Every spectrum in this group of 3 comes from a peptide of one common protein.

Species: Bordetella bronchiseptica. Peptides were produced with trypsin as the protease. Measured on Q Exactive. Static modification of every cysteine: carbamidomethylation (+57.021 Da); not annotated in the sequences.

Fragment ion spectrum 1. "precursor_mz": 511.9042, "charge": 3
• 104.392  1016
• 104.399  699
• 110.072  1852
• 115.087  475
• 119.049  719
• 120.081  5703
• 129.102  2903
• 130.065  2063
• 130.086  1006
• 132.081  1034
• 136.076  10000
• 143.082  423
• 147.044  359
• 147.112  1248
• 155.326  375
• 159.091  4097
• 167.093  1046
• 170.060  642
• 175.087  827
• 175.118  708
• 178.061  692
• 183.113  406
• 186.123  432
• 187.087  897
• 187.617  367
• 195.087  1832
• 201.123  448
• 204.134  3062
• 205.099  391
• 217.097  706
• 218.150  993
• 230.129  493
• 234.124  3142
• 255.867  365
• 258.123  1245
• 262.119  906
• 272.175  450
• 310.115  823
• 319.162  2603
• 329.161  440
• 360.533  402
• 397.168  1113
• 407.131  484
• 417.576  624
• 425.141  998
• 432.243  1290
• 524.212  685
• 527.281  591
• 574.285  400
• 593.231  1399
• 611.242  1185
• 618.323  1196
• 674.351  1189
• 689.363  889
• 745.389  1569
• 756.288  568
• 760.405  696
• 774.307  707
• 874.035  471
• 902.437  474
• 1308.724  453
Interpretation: GHDDVSYAAWLDGK
Probability: 99%
Annotation: 110.072 -> Imm-H | 115.087 -> int AA-CO | 129.102 -> y1-H2O | 130.086 -> y1-NH3 | 136.076 -> Imm-Y | 143.082 -> int AA | 147.112 -> y1 | 159.091 -> Imm-W | 167.093 -> a2 | 186.123 -> y2-H2O | 195.087 -> b2 | 204.134 -> y2 | 230.129 -> int AW-CO | 258.123 -> int AW | 310.115 -> b3 | 319.162 -> y3 | 329.161 -> int AAW | 407.131 -> b4-H2O | 425.141 -> b4 | 432.243 -> y4 | 524.212 -> b5 | 593.231 -> b6-H2O | 611.242 -> b6 | 618.323 -> y5 | 689.363 -> y6 | 756.288 -> b7-H2O | 760.405 -> y7 | 774.307 -> b7

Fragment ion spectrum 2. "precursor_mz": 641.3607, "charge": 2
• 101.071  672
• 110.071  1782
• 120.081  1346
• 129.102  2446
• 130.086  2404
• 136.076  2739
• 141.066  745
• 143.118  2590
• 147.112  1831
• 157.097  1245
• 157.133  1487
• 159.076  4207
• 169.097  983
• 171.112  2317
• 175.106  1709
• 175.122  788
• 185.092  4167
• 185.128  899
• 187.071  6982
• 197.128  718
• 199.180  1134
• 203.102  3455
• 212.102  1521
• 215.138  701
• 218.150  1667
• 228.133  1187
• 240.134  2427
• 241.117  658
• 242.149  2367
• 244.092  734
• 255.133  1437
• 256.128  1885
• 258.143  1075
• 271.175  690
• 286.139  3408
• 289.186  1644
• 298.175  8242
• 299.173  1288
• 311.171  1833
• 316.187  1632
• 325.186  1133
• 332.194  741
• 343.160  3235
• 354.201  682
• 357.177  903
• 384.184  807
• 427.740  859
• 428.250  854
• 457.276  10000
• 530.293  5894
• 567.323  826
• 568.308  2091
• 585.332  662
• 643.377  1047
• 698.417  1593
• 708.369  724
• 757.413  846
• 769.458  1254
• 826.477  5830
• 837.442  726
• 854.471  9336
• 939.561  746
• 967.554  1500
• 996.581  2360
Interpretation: DAVGLGALQPAAAK
Probability: 99%
Annotation: 101.071 -> Imm-Q | 129.102 -> y1-H2O | 130.086 -> y1-NH3 | 147.112 -> y1 | 159.076 -> a2 | 187.071 -> b2 | 218.150 -> y2 | 228.133 -> int AVG | 240.134 -> int PAA | 242.149 -> int LGA | 258.143 -> a3 | 271.175 -> y3-H2O | 286.139 -> b3 | 289.186 -> y3 | 299.173 -> int GLGA | 311.171 -> int PAAA | 343.160 -> b4 | 457.276 -> y5 | 568.308 -> y6-NH3 | 585.332 -> y6 | 698.417 -> y7 | 769.458 -> y8 | 826.477 -> y9 | 939.561 -> y10 | 996.581 -> y11
Probable second peptide in the scan: TTILPNLPTGQK (2+), giving 203.102 -> b2 | 316.187 -> b3 | 332.194 -> y3 | 530.293 -> y5 | 643.377 -> y6 | 854.471 -> y8 | 967.554 -> y9

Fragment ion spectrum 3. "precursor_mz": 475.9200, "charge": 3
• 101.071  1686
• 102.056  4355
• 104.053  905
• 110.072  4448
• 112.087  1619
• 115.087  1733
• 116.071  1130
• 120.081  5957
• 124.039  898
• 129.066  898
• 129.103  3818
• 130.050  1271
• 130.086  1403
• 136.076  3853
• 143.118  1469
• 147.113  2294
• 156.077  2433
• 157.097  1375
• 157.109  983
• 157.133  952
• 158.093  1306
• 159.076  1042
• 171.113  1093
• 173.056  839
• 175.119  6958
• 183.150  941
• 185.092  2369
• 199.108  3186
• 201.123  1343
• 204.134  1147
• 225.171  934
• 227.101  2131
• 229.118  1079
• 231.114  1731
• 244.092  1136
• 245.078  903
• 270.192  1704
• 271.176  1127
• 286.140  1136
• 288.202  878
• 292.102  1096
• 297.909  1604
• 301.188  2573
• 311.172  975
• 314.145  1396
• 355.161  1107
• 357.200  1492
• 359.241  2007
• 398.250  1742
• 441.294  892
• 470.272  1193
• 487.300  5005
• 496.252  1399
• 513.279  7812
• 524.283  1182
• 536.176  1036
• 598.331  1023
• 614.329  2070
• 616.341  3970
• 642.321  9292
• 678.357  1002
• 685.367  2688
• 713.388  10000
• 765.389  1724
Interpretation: RLQDEAPEQALR
Probability: 99%
Annotation: 101.071 -> Imm-Q | 102.056 -> Imm-E | 112.087 -> Imm-R-NH3 | 157.109 -> y1-H2O | 158.093 -> y1-NH3 | 175.119 -> y1 | 199.108 -> int PE-CO | 227.101 -> int PE | 244.092 -> int QD | 245.078 -> int DE | 270.192 -> b2 | 271.176 -> y2-NH3 | 288.202 -> y2 | 355.161 -> int PEQ | 357.200 -> y6++ | 359.241 -> y3 | 398.250 -> b3 | 470.272 -> y4-NH3 | 487.300 -> y4 | 496.252 -> b4-NH3 | 513.279 -> b4 | 598.331 -> y5-H2O | 614.329 -> a5 | 616.341 -> y5 | 642.321 -> b5 | 713.388 -> y6

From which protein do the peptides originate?
Tryptophan--tRNA ligase (trpS, Q7WGI7).

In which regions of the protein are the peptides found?
DAVGLGALQPAAAK (328-341), RLQDEAPEQALR (395-406), GHDDVSYAAWLDGK (407-420).

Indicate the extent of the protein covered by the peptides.
They cover 9% of the protein, 40 of its 451 residues.